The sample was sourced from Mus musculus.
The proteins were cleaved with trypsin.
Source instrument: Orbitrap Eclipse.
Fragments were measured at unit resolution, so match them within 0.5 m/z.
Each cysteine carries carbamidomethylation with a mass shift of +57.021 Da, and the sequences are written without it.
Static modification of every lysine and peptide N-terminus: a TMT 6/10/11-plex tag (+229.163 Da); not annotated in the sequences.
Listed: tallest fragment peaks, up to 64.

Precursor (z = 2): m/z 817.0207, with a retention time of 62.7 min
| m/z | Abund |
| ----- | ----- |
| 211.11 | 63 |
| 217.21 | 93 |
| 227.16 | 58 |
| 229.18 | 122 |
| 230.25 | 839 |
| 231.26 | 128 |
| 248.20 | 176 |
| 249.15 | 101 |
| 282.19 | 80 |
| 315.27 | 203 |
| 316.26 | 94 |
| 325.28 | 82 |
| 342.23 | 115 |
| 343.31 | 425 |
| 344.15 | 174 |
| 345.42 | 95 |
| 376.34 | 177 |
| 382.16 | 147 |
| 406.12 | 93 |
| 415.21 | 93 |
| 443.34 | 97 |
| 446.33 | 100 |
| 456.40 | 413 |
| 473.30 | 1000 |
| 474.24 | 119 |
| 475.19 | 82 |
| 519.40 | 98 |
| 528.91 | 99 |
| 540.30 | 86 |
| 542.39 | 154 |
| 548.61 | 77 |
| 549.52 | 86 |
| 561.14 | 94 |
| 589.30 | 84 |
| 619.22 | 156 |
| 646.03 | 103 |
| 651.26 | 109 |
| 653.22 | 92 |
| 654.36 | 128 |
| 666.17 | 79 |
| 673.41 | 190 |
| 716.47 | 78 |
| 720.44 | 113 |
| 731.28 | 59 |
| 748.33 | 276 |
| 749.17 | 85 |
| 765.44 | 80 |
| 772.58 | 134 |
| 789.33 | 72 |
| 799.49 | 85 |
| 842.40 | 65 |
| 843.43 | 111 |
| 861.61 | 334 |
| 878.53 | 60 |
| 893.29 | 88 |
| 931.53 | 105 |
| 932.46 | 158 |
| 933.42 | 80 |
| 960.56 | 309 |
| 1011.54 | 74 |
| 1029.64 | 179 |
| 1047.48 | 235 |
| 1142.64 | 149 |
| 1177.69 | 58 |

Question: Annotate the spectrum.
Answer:
376.34: y1 +K
473.30: y2 +P
673.41: y4 +SI
772.58: y5 +V
443.34: y6(2+) +L
1177.69: y8 +YE
589.30: y8(2+)
646.03: y9(2+) +L
343.31: b1 +L
456.40: b2 +L
619.22: b3 +Y
748.33: b4 +E
861.61: b5 +L
960.56: b6 +V
1047.48: b7 +S
843.43: b5-H2O
1029.64: b7-H2O
1142.64: b8-H2O
315.27: a1
720.44: a4
474.24: y2 iso1
749.17: b4 iso1

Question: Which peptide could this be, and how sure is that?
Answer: LLYELVSIPK
Confidence: 99%
Other candidates: none

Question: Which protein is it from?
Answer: Proteasome activator complex subunit 4 (Psme4, Q5SSW2), residues 101 to 110.

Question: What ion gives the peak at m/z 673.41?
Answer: The peak at m/z 673.41 belongs to y4, i.e. the last 4 residues (SIPK), charge 1+.

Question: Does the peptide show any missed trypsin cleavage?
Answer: No site was missed.